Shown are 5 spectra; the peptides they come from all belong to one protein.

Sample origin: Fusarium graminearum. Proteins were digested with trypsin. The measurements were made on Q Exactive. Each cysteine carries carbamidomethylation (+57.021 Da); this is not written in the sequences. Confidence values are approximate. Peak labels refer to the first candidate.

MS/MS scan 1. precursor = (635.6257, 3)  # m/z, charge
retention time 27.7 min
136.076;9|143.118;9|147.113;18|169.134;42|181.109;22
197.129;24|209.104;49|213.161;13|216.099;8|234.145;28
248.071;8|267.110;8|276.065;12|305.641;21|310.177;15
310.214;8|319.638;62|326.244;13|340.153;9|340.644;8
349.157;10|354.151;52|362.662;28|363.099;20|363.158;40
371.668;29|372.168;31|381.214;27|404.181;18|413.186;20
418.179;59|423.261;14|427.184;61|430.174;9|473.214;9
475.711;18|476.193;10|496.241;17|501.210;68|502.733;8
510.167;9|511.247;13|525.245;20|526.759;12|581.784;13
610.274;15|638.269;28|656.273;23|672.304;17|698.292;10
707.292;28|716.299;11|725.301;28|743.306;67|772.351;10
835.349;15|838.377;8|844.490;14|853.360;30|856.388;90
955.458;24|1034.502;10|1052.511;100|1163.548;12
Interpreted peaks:
* 136.08 = immonium Y
* 147.11 = y1
* 169.13 = internal PV-CO
* 181.11 = a2
* 197.13 = internal PV
* 209.10 = b2
* 213.16 = internal VL
* 216.10 = internal SQ
* 234.15 = y2
* 248.07 = internal SC
* 267.11 = internal EH
* 276.07 = internal CD
* 310.21 = internal PVL
* 319.64 = b5(2+)
* 363.10 = internal SCD
* 363.16 = b6(2+)
* 372.17 = b3
* 381.21 = y3
* 418.18 = b7-H2O(2+)
* 427.18 = b7(2+)
* 430.17 = internal YEH
* 473.21 = a4
* 475.71 = b8(2+)
* 496.24 = y4
* 501.21 = b4
* 510.17 = internal SCDF
* 525.25 = b9(2+)
* 526.76 = y9(2+)
* 581.78 = b10(2+)
* 610.27 = a5
* 638.27 = b5
* 656.27 = y5
* 672.30 = internal PVLSCD
* 707.29 = b6-H2O
* 725.30 = b6
* 743.31 = y6
* 835.35 = b7-H2O
* 838.38 = y7-H2O
* 853.36 = b7
* 856.39 = y7
* 955.46 = y8
* 1034.50 = y9-H2O
* 1052.51 = y9
* 1163.55 = y10-NH3
First choice: HAYEHSQPVLSCDFSK
Reliability: very high, 99%

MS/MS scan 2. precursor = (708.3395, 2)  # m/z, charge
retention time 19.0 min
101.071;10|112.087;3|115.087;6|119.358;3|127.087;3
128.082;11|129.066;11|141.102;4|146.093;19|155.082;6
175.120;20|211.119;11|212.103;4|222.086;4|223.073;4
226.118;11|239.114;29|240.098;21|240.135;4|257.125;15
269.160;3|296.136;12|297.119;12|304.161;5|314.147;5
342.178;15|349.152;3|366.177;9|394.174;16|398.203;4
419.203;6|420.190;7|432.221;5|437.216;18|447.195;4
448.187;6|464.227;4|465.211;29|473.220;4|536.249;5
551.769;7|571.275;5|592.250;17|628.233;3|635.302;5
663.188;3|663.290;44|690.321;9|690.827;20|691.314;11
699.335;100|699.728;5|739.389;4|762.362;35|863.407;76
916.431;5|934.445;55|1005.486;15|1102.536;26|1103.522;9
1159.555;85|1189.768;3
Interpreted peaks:
* 101.07 = a1
* 112.09 = immonium R-NH3
* 127.09 = internal GP-CO
* 155.08 = internal GP
* 175.12 = y1
* 226.12 = internal GPA
* 239.11 = b2-H2O
* 240.10 = b2-NH3
* 240.14 = internal PAA
* 257.13 = b2
* 296.14 = b3-H2O
* 297.12 = b3-NH3
* 304.16 = y2
* 314.15 = b3
* 394.17 = b4-NH3
* 432.22 = y3
* 464.23 = b5-H2O
* 465.21 = b5-NH3
* 536.25 = b6-NH3
* 551.77 = y10(2+)
* 571.28 = y11-H2O(2+)
* 592.25 = y4
* 635.30 = y12-H2O(2+)
* 663.29 = y5
* 699.34 = parent-H2O(2+)
* 762.36 = y6
* 863.41 = y7
* 916.43 = y8-H2O
* 934.45 = y8
* 1005.49 = y9
* 1102.54 = y10
* 1159.56 = y11
First choice: QQGPAATVACQER
Reliability: very high, 99%

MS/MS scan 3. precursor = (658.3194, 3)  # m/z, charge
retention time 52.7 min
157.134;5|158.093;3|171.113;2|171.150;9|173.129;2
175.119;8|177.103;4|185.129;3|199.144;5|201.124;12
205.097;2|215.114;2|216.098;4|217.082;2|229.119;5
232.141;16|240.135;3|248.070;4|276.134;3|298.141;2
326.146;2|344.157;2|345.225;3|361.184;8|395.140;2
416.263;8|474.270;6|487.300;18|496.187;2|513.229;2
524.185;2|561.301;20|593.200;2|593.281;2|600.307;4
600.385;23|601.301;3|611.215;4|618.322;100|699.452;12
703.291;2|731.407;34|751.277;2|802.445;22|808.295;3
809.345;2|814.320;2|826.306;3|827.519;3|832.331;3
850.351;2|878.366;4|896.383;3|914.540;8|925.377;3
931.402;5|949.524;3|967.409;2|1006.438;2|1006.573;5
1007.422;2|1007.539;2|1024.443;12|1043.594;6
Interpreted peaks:
* 157.13 = internal AI-CO
* 158.09 = y1-NH3
* 171.11 = internal IG
* 171.15 = a2
* 173.13 = internal SI-CO
* 175.12 = y1
* 177.10 = internal GF-CO
* 185.13 = internal AI
* 199.14 = b2
* 201.12 = internal SI
* 205.10 = internal GF
* 215.11 = y2-NH3
* 216.10 = internal SAG
* 217.08 = internal TD
* 232.14 = y2
* 248.07 = internal SC
* 276.13 = internal AGF
* 344.16 = y3-NH3
* 361.18 = y3
* 395.14 = internal SCF
* 474.27 = y4
* 496.19 = internal SCFT
* 524.19 = internal CFTD
* 561.30 = y5
* 593.28 = b5
* 600.31 = y6-H2O
* 601.30 = y6-NH3
* 618.32 = y6
* 731.41 = y7
* 802.45 = y8
* 809.35 = b7
* 878.37 = b8-H2O
* 896.38 = b8
* 1006.44 = b10-H2O
* 1024.44 = b10
First choice: VVSCFTDSAGFAIGSIEGR
Reliability: very high, 99%

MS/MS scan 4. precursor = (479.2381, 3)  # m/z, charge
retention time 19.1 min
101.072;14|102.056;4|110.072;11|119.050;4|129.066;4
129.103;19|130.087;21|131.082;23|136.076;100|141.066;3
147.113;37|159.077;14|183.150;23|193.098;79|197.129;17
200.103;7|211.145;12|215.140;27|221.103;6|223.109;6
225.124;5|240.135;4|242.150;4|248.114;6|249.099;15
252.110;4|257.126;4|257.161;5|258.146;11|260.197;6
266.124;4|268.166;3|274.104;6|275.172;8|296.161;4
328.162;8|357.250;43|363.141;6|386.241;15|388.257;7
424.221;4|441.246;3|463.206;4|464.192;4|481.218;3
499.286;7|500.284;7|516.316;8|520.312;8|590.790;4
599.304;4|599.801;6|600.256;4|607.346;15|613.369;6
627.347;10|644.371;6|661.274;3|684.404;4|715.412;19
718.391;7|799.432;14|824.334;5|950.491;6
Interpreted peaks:
* 101.07 = immonium Q
* 110.07 = immonium H
* 129.10 = y1-H2O
* 130.09 = y1-NH3
* 136.08 = immonium Y
* 147.11 = y1
* 183.15 = internal PI-CO
* 193.10 = a2
* 211.15 = internal PI
* 252.11 = internal HN
* 260.20 = y2
* 266.12 = internal QH
* 357.25 = y3
* 481.22 = internal QHNT
* 520.31 = y4
* 599.30 = y10-H2O(2+)
* 599.80 = y10-NH3(2+)
* 600.26 = b5
* 607.35 = y5
* 950.49 = y8
First choice: GYQHNTQSYPIK
Reliability: very high, 99%
Likely co-fragmented peptide: ELAQQIQK, 2+, precursor 479.27. Ions: y2 275.17, y3 388.26, y4 516.32, y5 644.37, y6 715.41

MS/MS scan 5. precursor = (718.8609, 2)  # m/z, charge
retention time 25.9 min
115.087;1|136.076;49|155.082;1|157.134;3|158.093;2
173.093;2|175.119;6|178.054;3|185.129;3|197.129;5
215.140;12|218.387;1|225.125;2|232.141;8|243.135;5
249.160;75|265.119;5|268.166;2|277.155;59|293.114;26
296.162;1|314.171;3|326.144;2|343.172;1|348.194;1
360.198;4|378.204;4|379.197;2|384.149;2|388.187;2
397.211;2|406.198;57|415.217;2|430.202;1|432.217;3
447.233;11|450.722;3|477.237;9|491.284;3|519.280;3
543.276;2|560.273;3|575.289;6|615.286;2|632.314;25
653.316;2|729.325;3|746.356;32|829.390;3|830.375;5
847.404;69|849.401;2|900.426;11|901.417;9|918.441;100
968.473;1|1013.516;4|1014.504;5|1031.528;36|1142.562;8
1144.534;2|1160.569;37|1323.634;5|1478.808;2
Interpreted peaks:
* 136.08 = immonium Y
* 155.08 = internal AT-H2O
* 157.13 = internal IA-CO
* 158.09 = y1-NH3
* 173.09 = internal AT
* 175.12 = y1
* 185.13 = internal IA
* 215.14 = internal EI-CO
* 225.13 = internal EI-H2O
* 232.14 = y2
* 243.14 = internal EI
* 249.16 = a2
* 265.12 = internal YE-CO
* 277.16 = b2
* 293.11 = internal YE
* 296.16 = internal EIA-H2O
* 314.17 = internal EIA
* 343.17 = y3-NH3
* 360.20 = y3
* 378.20 = a3
* 388.19 = b3-H2O
* 406.20 = b3
* 415.22 = internal EIAT
* 430.20 = y4-NH3
* 447.23 = y4
* 450.72 = y9-H2O(2+)
* 477.24 = internal YEIA
* 519.28 = b4
* 575.29 = y5
* 615.29 = y6-NH3
* 632.31 = y6
* 653.32 = y12-H2O(2+)
* 729.33 = y7-NH3
* 746.36 = y7
* 829.39 = y8-H2O
* 830.38 = y8-NH3
* 847.40 = y8
* 900.43 = y9-H2O
* 901.42 = y9-NH3
* 918.44 = y9
* 1013.52 = y10-H2O
* 1014.50 = y10-NH3
* 1031.53 = y10
* 1142.56 = y11-H2O
* 1160.57 = y11
* 1323.63 = y12
First choice: IYEIATNGQSQGR
Reliability: very high, 99%

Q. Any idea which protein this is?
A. Uncharacterized protein (FUG_LOCUS35006, A0A2H3FJ89, Gibberella zeae).

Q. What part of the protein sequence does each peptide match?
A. IYEIATNGQSQGR (59-71), HAYEHSQPVLSCDFSK (72-87), QQGPAATVACQER (151-163), VVSCFTDSAGFAIGSIEGR (208-226), GYQHNTQSYPIK (325-336).

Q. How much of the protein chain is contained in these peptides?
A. Sequence coverage: 73/356 residues, 21%.